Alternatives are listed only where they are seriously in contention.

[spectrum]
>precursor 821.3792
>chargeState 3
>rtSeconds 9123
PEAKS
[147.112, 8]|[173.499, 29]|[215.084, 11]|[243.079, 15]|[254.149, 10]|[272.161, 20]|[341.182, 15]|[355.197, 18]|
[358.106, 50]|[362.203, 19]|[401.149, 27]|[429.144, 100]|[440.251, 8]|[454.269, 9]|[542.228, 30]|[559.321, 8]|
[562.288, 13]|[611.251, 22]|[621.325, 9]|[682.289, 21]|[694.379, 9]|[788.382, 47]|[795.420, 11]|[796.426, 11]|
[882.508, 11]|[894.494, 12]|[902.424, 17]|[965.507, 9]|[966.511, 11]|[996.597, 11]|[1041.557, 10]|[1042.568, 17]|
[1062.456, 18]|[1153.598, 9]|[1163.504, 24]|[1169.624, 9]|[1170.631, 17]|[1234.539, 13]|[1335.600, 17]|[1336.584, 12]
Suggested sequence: C[Pyro-carbamidomethyl]VDALSAISVQTATC[Carbamidomethyl]NPEAESQK
Confidence: 0.75
Identified fragments: [(147.112, "y(1)"), (215.084, "a(2)"), (243.079, "b(2)"), (254.149, "internal-ALS-H2O"), (272.161, "internal-ALS"), (358.106, "b(3)"), (362.203, "y(3)"), (401.149, "a(4)"), (429.144, "b(4)"), (542.228, "b(5)"), (562.288, "y(5)"), (611.251, "b(6)-H2O"), (682.289, "b(7)-H2O"), (788.382, "y(7)"), (902.424, "y(8)"), (1062.456, "y(9)"), (1163.504, "y(10)"), (1234.539, "y(11)"), (1335.600, "y(12)")]

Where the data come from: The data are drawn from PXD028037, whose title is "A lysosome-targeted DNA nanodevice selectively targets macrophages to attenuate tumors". Sample organism: Mus musculus. The peptides result from digestion with trypsin. Instrument: Orbitrap Fusion Lumos, HCD.